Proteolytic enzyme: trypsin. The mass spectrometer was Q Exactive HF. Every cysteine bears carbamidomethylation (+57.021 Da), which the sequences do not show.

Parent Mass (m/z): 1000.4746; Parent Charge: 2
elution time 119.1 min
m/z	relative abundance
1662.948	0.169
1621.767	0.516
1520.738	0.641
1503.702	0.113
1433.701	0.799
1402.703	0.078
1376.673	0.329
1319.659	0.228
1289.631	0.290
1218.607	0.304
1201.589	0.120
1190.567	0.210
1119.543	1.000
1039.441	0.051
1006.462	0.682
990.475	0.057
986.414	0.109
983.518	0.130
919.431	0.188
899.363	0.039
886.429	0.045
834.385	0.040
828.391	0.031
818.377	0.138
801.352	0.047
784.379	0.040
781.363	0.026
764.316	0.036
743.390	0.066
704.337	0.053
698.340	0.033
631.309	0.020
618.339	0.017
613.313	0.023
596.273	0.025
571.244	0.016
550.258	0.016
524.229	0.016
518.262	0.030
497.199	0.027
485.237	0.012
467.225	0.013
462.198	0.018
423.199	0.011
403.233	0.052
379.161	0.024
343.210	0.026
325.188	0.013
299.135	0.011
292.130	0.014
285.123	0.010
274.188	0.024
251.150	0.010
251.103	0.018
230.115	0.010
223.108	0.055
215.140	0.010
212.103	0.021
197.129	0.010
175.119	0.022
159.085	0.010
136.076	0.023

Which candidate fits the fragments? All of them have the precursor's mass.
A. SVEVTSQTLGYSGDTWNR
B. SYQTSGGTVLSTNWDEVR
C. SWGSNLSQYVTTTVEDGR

Option B: SYQTSGGTVLSTNWDEVR.

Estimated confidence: 0.99
Peak assignments:
136.08	Y immonium
175.12	y1
212.10	internal QT-H2O
223.11	a2
230.12	internal QT
251.10	b2
274.19	y2
292.13	internal YQ
379.16	b3
403.23	y3
462.20	b4-H2O
518.26	y4
704.34	y5
764.32	b8-H2O
801.35	y6-NH3
818.38	y6
919.43	y7
1006.46	y8
1119.54	y9
1201.59	y10-NH3
1218.61	y10
1319.66	y11
1376.67	y12
1433.70	y13
1503.70	y14-NH3
1520.74	y14
1621.77	y15